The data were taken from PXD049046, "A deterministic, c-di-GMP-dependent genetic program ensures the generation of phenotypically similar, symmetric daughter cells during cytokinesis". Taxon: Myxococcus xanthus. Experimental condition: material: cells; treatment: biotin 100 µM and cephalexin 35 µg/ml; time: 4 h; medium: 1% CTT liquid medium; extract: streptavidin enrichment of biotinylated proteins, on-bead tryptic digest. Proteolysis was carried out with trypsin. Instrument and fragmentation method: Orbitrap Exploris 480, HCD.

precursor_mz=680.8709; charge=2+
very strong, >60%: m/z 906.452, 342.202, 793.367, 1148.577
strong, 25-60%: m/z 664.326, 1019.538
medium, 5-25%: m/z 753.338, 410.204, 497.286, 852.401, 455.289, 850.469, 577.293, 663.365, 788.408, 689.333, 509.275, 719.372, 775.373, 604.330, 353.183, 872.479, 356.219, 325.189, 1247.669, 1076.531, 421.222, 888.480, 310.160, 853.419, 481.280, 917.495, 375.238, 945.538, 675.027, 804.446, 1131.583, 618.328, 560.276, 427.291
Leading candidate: IVEILESSDVTR, 99%
Monoisotopic mass: 1359.7246 Da
Measured neutral mass: 1359.727 Da
Termini: one end was not made by the enzyme
Order not fixed by the main ion series: I1-V2, S8-D9, V10-R12
Peak assignments: b3+ at 342.202, internal-EIL at 356.219, y3+ at 375.238, a4+ at 427.291, b4+ at 455.289, y5+ at 577.293, y6+ at 664.326, y7+ at 793.367, y8+ at 906.452, y9+ at 1019.538, y10+ at 1148.577